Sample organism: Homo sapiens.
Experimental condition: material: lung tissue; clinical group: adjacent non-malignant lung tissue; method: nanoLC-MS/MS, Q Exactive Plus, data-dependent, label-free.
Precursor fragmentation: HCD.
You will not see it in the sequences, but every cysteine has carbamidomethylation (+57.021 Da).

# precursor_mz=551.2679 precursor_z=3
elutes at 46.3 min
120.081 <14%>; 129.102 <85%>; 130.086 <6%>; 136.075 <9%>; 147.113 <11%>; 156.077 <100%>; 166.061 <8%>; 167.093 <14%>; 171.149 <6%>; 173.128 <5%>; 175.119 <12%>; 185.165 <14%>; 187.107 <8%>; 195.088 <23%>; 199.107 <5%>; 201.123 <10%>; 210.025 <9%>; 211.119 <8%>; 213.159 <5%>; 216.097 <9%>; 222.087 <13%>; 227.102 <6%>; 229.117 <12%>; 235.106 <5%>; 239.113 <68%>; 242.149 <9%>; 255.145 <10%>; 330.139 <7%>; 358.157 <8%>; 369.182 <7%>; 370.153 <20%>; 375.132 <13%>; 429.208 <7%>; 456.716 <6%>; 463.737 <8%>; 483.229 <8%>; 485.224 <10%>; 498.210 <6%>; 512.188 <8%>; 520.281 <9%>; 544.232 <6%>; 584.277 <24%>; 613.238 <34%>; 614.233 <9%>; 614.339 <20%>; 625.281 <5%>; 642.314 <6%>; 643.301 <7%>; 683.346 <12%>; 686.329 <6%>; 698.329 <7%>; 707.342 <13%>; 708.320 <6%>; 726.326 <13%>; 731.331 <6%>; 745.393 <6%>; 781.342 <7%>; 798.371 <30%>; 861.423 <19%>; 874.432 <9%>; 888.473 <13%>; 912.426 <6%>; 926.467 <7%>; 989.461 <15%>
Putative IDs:
1. THMQDLKDVTNNVH, firm
Formula: C68H110N22O24S | Monoisotopic mass: 1650.7784 Da | Precursor mass error: +2.1 ppm | Share of listed intensity explained: 53% | Bonds covered: 11 of 13 | Species: Homo sapiens | Precursor neutral mass: 1650.782 Da | Stretches of unproven order: T1-H2
Fragment annotation:
156.077 → y1+
173.128 → int VT-CO
201.123 → int VT
211.119 → a2+
216.097 → int TN
229.117 → int DL
239.113 → b2+
255.145 → y2+
330.139 → int TNN
370.153 → b3+
375.132 → int MQD
429.208 → int VTNN
463.737 → y8++
483.229 → y4+
485.224 → b8++
498.210 → b4+
512.188 → int HMQD
520.281 → y9++
584.277 → y5+
613.238 → b5+
683.346 → y6+
698.329 → y12-H2O++
707.342 → y12++
726.326 → b6+
781.342 → y7-NH3+
798.371 → y7+
926.467 → y8+